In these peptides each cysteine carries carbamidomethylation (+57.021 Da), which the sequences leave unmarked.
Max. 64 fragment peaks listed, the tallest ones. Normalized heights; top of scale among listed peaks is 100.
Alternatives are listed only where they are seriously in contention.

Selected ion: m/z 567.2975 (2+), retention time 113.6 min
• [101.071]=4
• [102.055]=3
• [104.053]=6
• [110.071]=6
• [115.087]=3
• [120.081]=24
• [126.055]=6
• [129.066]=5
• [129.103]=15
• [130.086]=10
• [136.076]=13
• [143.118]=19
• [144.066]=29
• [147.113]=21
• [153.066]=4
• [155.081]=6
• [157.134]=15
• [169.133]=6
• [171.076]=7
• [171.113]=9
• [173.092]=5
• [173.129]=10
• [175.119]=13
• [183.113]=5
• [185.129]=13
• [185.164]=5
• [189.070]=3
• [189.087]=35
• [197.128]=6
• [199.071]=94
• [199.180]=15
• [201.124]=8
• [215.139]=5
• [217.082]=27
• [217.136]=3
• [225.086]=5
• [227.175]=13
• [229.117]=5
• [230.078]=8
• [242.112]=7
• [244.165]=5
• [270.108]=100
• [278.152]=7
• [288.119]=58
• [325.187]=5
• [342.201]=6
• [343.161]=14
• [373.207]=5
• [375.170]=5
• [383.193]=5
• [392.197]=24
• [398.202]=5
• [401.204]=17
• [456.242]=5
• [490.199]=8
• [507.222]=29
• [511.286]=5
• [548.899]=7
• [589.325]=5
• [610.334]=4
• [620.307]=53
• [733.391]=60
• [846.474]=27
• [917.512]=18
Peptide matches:
- DTALLLDNMK	confident
Modifications: none | Formula: C48H84N12O17S | Precursor error: +0.6 ppm | Matched intensity: 76% | Bonds covered: 8 of 9 | Protein's organism: Homo sapiens
Marked peaks: y1 = 147.113 | y2 = 278.152 | y3 = 392.197 | y4 = 507.222 | y5 = 620.307 | y6 = 733.391 | y7 = 846.474 | y8 = 917.512 | b2 = 217.082 | b3 = 288.119 | b4 = 401.204 | y1-H2O = 129.103 | y1-NH3 = 130.086 | y3-NH3 = 375.170 | y4-NH3 = 490.199 | b2-H2O = 199.071 | b3-H2O = 270.108 | b4-H2O = 383.193 | a2 = 189.087 | a4 = 373.207 | int(TA-H2O) = 155.081 | int(AL-CO) = 157.134 | int(TA) = 173.092 | int(AL) = 185.129 | int(LL-CO) = 199.180 | int(LD-CO) = 201.124 | int(LL) = 227.175 | int(LD) = 229.117 | int(DN) = 230.078 | int(LLD) = 342.201 | int(LDN) = 343.161 | int(LLDN) = 456.242 | Imm-M = 104.053

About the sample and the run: Sample from Homo sapiens. Sample conditions: material: colorectal tissue, microdissected cells (FFPE); clinical group: adenoma. Fragmented by HCD.